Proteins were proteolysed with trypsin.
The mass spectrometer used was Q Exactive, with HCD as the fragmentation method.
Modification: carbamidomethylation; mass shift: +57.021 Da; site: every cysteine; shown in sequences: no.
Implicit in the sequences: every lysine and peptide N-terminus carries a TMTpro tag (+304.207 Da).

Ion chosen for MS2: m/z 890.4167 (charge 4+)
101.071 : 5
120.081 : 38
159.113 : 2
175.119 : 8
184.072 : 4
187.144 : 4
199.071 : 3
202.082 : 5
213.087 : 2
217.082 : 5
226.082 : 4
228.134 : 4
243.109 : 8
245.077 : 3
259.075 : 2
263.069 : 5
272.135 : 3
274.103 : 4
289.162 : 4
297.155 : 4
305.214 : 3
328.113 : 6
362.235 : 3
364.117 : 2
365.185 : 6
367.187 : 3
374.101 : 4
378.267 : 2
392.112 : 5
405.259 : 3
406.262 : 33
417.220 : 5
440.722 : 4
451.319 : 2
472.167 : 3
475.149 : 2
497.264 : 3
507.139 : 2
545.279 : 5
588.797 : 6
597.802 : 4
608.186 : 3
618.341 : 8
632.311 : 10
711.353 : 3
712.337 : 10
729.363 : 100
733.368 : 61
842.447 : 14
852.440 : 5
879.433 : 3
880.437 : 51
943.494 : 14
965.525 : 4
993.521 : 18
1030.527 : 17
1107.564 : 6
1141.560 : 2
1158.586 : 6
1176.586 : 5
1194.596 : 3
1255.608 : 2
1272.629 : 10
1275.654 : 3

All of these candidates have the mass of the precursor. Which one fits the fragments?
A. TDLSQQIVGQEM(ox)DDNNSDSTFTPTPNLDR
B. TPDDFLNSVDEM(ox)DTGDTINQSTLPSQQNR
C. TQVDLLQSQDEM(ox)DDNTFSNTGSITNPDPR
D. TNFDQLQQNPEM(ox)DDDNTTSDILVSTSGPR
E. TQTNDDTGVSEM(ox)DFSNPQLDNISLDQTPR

B (TPDDFLNSVDEM(ox)DTGDTINQSTLPSQQNR).

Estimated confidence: 0.99
Peak labels: 729.363 y6, 733.368 b4, 880.437 b5, 120.081 imm. F, 406.262 b1, 993.521 b6, 1030.527 y9, 842.447 y7, 943.494 y8, 1272.629 y11, 632.311 y5, 712.337 y6-NH3, 618.341 b3, 175.119 y1, 243.109 int NQ, 365.185 y6²⁺, 1107.564 b7, 328.113 int PDD, 1158.586 y10, 263.069 int M(ox)D, 545.279 y4, 1176.586 b8-H2O, 417.220 y3, 202.082 int NS, 101.071 imm. Q, 392.112 int DEM(ox), 217.082 int DT, 852.440 a5, 184.072 int NS-H2O, 274.103 int DTG, 228.134 int LN, 289.162 y2, 965.525 a6, 374.101 int DEM(ox)-H2O, 1194.596 b8, 711.353 y6-H2O, 245.077 int DE, 305.214 intact tag, 199.071 int DT-H2O, 1275.654 b9-H2O, 272.135 y2-NH3, 507.139 int DEM(ox)D, 1255.608 y11-NH3, 364.117 int M(ox)DT, 213.087 int PD, 1141.560 y10-NH3, 378.267 a1